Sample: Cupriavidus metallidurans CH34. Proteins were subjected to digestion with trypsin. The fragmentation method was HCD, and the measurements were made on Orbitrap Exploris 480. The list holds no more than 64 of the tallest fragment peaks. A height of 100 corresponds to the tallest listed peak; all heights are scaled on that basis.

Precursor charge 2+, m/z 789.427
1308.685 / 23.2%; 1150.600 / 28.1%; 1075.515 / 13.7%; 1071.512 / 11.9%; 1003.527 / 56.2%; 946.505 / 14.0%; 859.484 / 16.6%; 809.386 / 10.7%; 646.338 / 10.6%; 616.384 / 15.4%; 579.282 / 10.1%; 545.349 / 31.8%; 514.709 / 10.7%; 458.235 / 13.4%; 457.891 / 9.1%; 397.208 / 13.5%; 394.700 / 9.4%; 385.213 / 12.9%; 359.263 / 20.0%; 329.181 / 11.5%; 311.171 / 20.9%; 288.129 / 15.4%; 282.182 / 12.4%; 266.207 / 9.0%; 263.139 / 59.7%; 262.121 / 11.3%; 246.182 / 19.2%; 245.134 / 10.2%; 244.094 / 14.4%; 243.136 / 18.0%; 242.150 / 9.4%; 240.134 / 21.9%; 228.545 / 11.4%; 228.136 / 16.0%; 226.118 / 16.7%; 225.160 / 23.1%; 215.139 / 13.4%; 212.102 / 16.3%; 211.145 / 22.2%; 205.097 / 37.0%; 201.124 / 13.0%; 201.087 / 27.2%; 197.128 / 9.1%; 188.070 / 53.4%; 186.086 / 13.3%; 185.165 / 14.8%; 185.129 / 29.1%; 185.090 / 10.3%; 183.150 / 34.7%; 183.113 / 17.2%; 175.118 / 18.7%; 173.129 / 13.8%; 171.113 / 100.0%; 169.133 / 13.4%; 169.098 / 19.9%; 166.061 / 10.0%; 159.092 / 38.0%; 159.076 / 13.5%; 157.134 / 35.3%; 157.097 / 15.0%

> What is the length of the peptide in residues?
Residues: 15.

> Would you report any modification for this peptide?
Nope.

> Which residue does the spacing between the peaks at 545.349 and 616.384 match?
That is a gap of 71.035, so it matches alanine (A) (residue mass 71.037).

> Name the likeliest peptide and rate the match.
VAVGTFGSGWAWLVK (confident)

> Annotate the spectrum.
{"171.113": "b2", "1003.527": "y9", "159.092": "imm(W)", "545.349": "y4", "1150.600": "y10", "1308.685": "y12", "359.263": "y3", "246.182": "y2", "859.484": "y7", "228.136": "int. AVG", "616.384": "y5", "946.505": "y8", "329.181": "int. AVGT", "646.338": "y12-17(2+)"}

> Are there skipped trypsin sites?
No.

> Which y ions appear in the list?
y2, y3, y4, y5, y7, y8, y9, y10 and y12.

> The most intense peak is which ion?
The peak at m/z 171.113 is assigned to b2, which represents the first 2 residues (VA), charge 1+.